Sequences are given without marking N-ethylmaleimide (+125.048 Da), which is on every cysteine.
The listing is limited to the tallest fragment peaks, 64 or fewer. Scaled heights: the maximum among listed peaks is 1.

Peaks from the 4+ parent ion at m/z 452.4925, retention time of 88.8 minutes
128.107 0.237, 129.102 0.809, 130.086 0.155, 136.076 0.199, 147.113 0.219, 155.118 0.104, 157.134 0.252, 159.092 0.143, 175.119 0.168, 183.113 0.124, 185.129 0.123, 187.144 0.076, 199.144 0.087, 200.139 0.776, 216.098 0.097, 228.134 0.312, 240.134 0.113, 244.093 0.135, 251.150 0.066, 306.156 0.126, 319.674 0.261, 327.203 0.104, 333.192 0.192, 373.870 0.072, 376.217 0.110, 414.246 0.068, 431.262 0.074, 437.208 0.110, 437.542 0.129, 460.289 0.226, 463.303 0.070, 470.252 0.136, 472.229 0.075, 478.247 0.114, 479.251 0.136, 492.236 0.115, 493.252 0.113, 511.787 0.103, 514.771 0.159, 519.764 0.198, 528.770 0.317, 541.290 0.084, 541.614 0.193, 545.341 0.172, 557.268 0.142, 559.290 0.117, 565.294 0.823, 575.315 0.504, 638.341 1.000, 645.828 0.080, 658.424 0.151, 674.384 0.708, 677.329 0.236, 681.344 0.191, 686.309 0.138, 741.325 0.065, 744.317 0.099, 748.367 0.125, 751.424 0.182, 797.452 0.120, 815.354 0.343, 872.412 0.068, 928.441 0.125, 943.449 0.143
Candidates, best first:
1. LADRVDEEKLPAHWK [firm]
Mods: none
Calculated mass: 1805.9424 Da
Precursor error: -0.8 ppm
Bond coverage: 9 of 14
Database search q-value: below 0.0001
Neutral mass: 1805.941 Da
Stretches of unproven order: D3-E8
Marked peaks: y5 (638.34), y14^3 (565.29), y1-H2O (129.10), b9^2 (528.77), y5^2 (319.67), a2 (157.13), y1 (147.11), b9-H2O^2 (519.76), y13^3 (541.61), y2 (333.19), y6 (751.42), y1-NH3 (130.09), Imm-W (159.09), y3 (470.25), internal PAH (306.16), b8 (928.44), b2 (185.13), internal PAHW (492.24), y6^2 (376.22), y4 (541.29)

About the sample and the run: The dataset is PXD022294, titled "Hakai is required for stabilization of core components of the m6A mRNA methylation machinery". The biological source of the sample is Drosophila melanogaster. Digestion enzyme: trypsin. MS2 spectra: HCD, acquired on Q Exactive Plus.